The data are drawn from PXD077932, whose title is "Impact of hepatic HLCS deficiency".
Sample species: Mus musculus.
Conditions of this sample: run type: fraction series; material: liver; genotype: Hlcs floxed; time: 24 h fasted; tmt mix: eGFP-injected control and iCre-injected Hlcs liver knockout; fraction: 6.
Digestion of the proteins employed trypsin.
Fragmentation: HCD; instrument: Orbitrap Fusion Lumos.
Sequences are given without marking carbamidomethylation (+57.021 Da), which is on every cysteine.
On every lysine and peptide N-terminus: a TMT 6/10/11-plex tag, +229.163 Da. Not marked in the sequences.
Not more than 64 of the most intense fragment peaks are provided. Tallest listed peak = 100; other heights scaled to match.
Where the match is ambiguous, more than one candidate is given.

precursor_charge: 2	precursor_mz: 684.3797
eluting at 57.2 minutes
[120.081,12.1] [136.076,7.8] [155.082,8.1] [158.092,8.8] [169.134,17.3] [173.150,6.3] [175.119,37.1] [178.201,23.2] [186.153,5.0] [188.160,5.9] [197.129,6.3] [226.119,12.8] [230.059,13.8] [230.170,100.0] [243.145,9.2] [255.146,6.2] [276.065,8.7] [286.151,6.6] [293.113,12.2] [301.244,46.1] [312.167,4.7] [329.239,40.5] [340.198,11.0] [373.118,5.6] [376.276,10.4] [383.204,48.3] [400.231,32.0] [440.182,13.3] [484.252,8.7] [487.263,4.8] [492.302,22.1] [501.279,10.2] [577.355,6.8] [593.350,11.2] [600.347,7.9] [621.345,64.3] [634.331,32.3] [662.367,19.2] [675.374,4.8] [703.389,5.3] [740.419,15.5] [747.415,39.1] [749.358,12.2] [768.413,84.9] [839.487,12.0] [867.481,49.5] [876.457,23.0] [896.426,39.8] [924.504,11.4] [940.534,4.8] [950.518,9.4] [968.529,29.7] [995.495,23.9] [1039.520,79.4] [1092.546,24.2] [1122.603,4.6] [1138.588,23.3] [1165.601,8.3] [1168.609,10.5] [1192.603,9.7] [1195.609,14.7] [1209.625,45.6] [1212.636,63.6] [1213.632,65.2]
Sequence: VYEFVTPGAR - 99%
Theoretical neutral mass: 1366.7448 Da
Precursor error: +0.0 ppm
Intensity explained: 61%
Backbone bonds with an ion: 8 of 9
Species: Mus musculus
Residues the ladder does not order: P7-G8
Fragment ions:
* 175.119 = y1
* 400.231 = y4
* 501.279 = y5
* 600.347 = y6
* 747.415 = y7
* 876.457 = y8
* 1039.520 = y9
* 329.239 = b1
* 492.302 = b2
* 621.345 = b3
* 768.413 = b4
* 867.481 = b5
* 968.529 = b6
* 1122.603 = b8
* 158.092 = y1-NH3
* 286.151 = y3-NH3
* 383.204 = y4-NH3
* 484.252 = y5-NH3
* 950.518 = b6-H2O
* 301.244 = a1
* 593.350 = a3
* 740.419 = a4
* 839.487 = a5
* 940.534 = a6
* 675.374 = parent-H2O²⁺
* 155.082 = PG internal
* 226.119 = PGA internal
* 293.113 = YE internal
* 440.182 = YEF internal
* 120.081 = Imm-F
* 136.076 = Imm-Y
* 230.170 = cleaved tag